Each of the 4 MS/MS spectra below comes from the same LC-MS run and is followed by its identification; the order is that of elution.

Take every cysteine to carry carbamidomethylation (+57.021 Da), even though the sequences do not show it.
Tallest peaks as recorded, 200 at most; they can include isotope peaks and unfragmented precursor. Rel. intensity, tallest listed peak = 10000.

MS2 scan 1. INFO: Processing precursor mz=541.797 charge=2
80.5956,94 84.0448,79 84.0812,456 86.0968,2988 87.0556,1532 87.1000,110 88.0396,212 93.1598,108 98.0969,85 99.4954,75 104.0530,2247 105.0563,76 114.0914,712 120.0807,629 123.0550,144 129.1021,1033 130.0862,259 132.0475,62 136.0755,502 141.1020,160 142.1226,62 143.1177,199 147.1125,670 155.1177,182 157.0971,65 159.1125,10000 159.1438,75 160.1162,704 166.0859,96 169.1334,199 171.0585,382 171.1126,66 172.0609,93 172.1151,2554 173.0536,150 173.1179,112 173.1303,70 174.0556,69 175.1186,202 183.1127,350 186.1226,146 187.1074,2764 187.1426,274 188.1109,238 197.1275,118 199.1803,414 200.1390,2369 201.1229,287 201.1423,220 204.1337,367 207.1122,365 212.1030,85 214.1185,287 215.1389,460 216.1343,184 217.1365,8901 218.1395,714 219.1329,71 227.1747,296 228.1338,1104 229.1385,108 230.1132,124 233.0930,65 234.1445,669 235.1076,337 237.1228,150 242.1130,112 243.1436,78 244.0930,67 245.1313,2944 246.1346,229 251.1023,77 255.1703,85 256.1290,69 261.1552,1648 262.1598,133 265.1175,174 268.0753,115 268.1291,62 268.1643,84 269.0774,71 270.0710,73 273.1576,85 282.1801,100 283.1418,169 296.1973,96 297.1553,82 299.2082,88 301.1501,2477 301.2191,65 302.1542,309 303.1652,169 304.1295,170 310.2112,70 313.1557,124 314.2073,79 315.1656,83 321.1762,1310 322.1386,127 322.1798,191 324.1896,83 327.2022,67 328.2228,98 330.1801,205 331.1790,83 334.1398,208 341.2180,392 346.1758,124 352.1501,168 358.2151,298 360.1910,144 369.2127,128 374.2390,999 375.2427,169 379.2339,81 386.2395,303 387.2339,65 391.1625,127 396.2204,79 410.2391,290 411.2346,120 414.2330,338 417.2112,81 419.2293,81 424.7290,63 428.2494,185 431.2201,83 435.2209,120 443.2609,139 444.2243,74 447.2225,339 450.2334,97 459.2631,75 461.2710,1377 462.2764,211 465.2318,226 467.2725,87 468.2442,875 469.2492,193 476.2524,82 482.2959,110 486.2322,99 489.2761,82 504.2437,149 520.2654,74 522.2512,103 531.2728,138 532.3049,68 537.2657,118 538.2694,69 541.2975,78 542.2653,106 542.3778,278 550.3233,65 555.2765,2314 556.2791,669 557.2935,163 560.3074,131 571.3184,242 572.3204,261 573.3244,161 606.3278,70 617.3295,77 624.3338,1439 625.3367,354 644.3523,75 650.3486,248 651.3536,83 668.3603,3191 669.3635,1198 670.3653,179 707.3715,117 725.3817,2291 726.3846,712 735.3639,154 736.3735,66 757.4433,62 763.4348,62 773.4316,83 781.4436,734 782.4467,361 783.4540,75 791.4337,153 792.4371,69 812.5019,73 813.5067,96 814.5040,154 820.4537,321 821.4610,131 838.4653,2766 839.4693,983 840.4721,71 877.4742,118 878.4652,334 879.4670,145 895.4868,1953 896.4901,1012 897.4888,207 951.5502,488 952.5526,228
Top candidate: SVNILSFSSK as its M+1 isotope
Probability: 99%
Runners-up: nothing close
Bond coverage: 8 of 9
Labelled peaks: imm K-NH3 (84.0812); imm L/I (86.0968); imm N (87.0556); imm L/I isotope (87.1000); imm F (120.0807); y1-H2O (129.1021); y1-NH3 (130.0862); y1 (147.1125); a2 (159.1125); a2 isotope (160.1162); internal LS-H2O (183.1127); internal VN-CO (186.1226); b2 (187.1074); b2 isotope (188.1109); internal IL-CO (199.1803); internal NI-CO (200.1390); internal LS (201.1229); internal NI-CO isotope (201.1423); internal SF-CO (207.1122); internal VN (214.1185); y2-H2O (216.1343); internal IL (227.1747); internal NI (228.1338); internal NI isotope (229.1385); y2 (234.1445); internal SF (235.1076); a3 (273.1576); b3-H2O (283.1418); internal ILS-H2O (296.1973); b3 (301.1501); b3 isotope (302.1542); y3-H2O (303.1652); internal SFS-H2O (304.1295); internal ILS (314.2073); y3 (321.1762); internal SFS (322.1386); y3 isotope (322.1798); internal VNI (327.2022); internal NIL (341.2180); a4 (386.2395); b4-H2O (396.2204); b4 (414.2330); internal NILS (428.2494); internal LSFS (435.2209); y4-H2O (450.2334); y4 (468.2442); y4 isotope (469.2492); y5-H2O (537.2657); y5-H2O isotope (538.2694); parent++ (541.2975); y5 (555.2765); y5 isotope (556.2791); y6-H2O (650.3486); y6-H2O isotope (651.3536); y6 (668.3603); y6 isotope (669.3635); y6 2nd isotope (670.3653); y7-H2O (763.4348); y7 (781.4436); y7 isotope (782.4467); y7 2nd isotope (783.4540); y8-H2O (877.4742); y8-NH3 (878.4652); y8-NH3 isotope (879.4670); y8 (895.4868); y8 isotope (896.4901); y8 2nd isotope (897.4888)

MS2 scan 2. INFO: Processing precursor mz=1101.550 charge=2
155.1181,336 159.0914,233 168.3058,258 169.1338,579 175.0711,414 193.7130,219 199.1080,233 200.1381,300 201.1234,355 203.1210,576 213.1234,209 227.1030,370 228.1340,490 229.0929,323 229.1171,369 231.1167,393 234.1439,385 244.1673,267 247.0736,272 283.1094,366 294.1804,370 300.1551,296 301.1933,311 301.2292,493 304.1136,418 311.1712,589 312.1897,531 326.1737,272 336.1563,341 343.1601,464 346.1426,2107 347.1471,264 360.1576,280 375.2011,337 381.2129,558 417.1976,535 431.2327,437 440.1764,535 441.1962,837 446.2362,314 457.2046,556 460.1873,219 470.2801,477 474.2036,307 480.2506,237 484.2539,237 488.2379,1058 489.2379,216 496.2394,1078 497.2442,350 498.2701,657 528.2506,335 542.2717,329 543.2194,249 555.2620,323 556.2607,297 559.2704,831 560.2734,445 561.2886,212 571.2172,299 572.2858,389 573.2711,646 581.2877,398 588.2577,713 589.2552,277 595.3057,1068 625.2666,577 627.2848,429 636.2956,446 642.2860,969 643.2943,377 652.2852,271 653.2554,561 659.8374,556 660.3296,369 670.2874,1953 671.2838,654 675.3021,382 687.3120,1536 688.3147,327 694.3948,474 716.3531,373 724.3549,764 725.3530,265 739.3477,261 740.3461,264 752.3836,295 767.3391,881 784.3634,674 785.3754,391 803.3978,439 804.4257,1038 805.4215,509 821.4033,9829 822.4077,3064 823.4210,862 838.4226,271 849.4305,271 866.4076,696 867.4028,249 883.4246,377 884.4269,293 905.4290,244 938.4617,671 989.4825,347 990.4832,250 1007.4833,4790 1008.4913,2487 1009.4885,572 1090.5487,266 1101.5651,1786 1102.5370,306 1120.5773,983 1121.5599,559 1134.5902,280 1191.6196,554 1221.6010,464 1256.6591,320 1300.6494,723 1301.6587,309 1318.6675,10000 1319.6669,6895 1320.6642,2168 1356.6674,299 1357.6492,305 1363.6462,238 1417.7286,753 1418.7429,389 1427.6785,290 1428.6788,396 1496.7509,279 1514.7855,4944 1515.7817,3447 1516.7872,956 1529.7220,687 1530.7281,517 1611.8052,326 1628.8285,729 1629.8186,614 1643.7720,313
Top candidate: VMDLNNPVPTIWPEVDFSK as its M+1 isotope
Probability: 99%
Runners-up: nothing close
Bond coverage: 15 of 18
Labelled peaks: imm W (159.0914); internal PT (199.1080); internal LN-CO (200.1381); internal DL-CO (201.1234); a2 (203.1210); internal PE (227.1030); internal LN (228.1340); internal NN (229.0929); internal DL (229.1171); b2 (231.1167); y2 (234.1439); internal MD (247.0736); internal PVP (294.1804); internal NPV (311.1712); internal PTI (312.1897); internal DLN (343.1601); b3 (346.1426); b3 isotope (347.1471); internal MDL (360.1576); y3 (381.2129); internal PEVD (441.1962); internal DLNN (457.2046); internal MDLN (474.2036); y4 (496.2394); y4 isotope (497.2442); internal PTIW (498.2701); b5-H2O (555.2620); b5-H2O isotope (556.2607); b5 (573.2711); y5 (595.3057); y11++ (659.8374); b6-NH3 (670.2874); internal PEVDFS (675.3021); b6 (687.3120); b6 isotope (688.3147); internal PVPTIW (694.3948); y6 (724.3549); y6 isotope (725.3530); b7-NH3 (767.3391); b7 (784.3634); y7-H2O (803.3978); y7 (821.4033); y7 isotope (822.4077); b8-NH3 (866.4076); b8 (883.4246); b8 isotope (884.4269); y8 (1007.4833); y8 isotope (1008.4913); y8 2nd isotope (1009.4885); y9 (1120.5773); y10 (1221.6010); y11-H2O (1300.6494); y11-H2O isotope (1301.6587); y11 (1318.6675); y11 isotope (1319.6669); y11 2nd isotope (1320.6642); y12 (1417.7286); y12 isotope (1418.7429); y13 (1514.7855); y13 isotope (1515.7817); y13 2nd isotope (1516.7872); y14-NH3 (1611.8052); y14 (1628.8285); y14 isotope (1629.8186)

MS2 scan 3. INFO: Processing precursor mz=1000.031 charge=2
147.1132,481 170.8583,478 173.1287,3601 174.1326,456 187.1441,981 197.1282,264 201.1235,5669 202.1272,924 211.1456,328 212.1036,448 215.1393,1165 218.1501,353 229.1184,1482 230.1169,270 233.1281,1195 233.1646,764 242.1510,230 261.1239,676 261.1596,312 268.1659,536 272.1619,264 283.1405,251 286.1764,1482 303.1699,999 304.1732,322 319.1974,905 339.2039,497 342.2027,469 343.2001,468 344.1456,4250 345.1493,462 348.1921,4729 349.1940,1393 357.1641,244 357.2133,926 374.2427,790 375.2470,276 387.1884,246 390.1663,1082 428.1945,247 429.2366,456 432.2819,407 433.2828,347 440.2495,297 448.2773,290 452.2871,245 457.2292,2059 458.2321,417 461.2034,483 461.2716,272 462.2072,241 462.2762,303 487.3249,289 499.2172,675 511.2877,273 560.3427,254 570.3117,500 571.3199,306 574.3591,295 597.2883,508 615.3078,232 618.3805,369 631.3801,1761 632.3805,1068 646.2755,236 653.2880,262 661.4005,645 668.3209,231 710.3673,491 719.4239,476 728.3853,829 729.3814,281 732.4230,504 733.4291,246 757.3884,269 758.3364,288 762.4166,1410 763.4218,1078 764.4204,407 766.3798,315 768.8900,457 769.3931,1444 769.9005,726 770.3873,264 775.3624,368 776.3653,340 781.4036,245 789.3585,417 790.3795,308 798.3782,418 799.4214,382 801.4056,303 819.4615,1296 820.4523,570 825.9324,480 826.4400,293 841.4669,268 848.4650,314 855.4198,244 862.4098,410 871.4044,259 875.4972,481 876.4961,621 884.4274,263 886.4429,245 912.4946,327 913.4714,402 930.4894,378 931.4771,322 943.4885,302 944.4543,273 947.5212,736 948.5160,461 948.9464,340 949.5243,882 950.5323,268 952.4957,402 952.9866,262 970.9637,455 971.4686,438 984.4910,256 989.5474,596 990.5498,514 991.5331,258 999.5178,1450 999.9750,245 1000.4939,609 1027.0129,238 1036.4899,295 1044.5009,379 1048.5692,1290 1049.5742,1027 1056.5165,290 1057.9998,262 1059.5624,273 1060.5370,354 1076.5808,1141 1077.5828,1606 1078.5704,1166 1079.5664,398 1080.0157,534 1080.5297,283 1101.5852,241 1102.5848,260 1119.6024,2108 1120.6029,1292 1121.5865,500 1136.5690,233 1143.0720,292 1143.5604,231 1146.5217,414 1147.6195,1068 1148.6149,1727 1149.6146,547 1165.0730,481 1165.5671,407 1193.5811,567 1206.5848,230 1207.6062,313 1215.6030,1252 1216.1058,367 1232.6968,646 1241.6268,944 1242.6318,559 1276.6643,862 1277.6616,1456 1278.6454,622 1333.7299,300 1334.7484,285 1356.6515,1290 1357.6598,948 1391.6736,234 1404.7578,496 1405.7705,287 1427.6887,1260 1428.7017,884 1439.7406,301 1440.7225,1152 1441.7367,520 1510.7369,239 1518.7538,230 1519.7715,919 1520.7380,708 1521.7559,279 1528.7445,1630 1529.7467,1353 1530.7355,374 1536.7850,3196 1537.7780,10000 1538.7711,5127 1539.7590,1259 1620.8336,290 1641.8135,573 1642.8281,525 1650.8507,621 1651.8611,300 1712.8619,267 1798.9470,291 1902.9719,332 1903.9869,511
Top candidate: TVFLPYEASNLMGSIGGIK as its M+2 isotope
Probability: 90%
Runners-up: TVFLPYEASN(deam)LMGSIGGIK as its M+1 isotope (prob. 5%)
A deamidated peptide is hard to tell from a heavier isotope of the unmodified one.
Bond coverage: 15 of 18
Labelled peaks (first sequence): y1 (147.1132); a2 (173.1287); a2 isotope (174.1326); b2 (201.1235); b2 isotope (202.1272); b3 (348.1921); b3 isotope (349.1940); y4-NH3 (357.2133); y4 (374.2427); y4 isotope (375.2470); internal PYE (390.1663); a4 (433.2828); internal PYEA (461.2034); b4 (461.2716); internal PYEA isotope (462.2072); y5 (487.3249); y6 (574.3591); y7 (631.3801); y7 isotope (632.3805); y8 (762.4166); y8 isotope (763.4218); y8 2nd isotope (764.4204); y15++ (768.8900); y15++ isotope (769.3931); y15++ 2nd isotope (769.9005); y9 (875.4972); y9 isotope (876.4961); y10 (989.5474); y10 isotope (990.5498); y11-NH3 (1059.5624); y11 (1076.5808); y11 isotope (1077.5828); y12 (1147.6195); y12 isotope (1148.6149); y12 2nd isotope (1149.6146); y13 (1276.6643); y13 isotope (1277.6616); y14 (1439.7406); b14 (1510.7369); y15-H2O (1518.7538); y15-NH3 (1519.7715); y15 (1536.7850); y15 isotope (1537.7780); y15 2nd isotope (1538.7711)

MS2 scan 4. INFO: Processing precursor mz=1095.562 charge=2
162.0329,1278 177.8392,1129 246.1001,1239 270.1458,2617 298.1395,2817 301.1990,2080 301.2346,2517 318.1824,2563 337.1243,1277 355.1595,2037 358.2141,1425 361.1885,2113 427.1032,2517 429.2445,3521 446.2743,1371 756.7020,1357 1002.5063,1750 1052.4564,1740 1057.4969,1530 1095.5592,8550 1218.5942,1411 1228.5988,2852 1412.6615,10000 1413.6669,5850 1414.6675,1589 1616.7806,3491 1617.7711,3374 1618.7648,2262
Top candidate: LGFVGVGFPSPEEWYYTIK as its M+1 isotope
Probability: 85%
Runners-up: nothing close
Bond coverage: 5 of 18
Labelled peaks: b3 (318.1824); internal GFVG (361.1885); y7 (1002.5063); y9 (1228.5988); y11 (1412.6615); y11 isotope (1413.6669); y11 2nd isotope (1414.6675); y13 (1616.7806); y13 isotope (1617.7711); y13 2nd isotope (1618.7648)

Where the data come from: The sample analysed here came from Segatella baroniae B14. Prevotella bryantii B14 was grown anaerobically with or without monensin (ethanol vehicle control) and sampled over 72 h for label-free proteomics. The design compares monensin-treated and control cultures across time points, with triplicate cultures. Recorded for this sample: strain: B14; material: cells; medium: M2-B. enzyme=trypsin. Setup: Q Exactive HF, HCD.